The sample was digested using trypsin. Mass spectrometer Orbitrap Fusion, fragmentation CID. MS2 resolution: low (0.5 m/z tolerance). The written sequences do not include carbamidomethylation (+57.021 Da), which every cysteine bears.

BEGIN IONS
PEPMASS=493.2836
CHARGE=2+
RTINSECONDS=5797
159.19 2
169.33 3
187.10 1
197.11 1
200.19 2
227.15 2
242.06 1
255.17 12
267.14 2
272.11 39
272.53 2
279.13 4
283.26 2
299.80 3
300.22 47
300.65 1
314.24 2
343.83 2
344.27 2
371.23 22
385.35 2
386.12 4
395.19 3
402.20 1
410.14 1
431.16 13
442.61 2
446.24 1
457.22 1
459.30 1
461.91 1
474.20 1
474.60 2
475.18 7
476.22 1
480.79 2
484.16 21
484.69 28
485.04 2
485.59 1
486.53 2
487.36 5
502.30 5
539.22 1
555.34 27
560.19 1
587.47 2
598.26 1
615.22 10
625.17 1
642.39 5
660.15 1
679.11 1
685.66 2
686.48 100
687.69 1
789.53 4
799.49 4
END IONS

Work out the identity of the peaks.
686.48	y6
300.22	b2
272.11	a2
555.34	y5
371.23	y3
431.16	b3
615.22	b5
502.30	b4
799.49	y7
343.83	y6 2+

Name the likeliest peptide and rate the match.
WLMALPVR (prob. 98%)

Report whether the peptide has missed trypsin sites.
No.

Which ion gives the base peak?
What appears at m/z 686.48 is y6, namely the last 6 residues (MALPVR), charge 1+.

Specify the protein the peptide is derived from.
PUA domain-containing protein (AB1Y20_004387, A0AB34IYQ2), residues 270 to 277.

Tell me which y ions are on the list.
y3, y5, y6 and y7.